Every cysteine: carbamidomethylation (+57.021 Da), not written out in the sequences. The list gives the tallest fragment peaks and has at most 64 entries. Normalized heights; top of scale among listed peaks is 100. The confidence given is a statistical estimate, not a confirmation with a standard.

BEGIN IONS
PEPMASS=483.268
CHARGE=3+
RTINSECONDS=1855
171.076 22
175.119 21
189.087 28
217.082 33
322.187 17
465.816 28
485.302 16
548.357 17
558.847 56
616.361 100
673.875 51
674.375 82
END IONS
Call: TDDADRLILLFR
Assignment confidence: almost certain, 99%
PTMs: none
Formula: C64H106N18O20
Calculated monoisotopic mass: 1446.7831 Da
Matched intensity: 92%
Backbone bonds with an ion: 7 of 11
Neutral mass: 1446.782 Da
Marked peaks: 175.119 [y1], 322.187 [y2], 548.357 [y4], 465.816 [y7(2+)], 558.847 [y9(2+)], 616.361 [y10(2+)], 673.875 [y11(2+)], 217.082 [b2], 189.087 [a2], 674.375 [y11(2+) M+1]

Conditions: The sample: material: biological traces on historical clothing; extract: SDS-PAGE single band, trypsin digest. Proteins were digested with trypsin. The instrument in this experiment was Orbitrap Astral.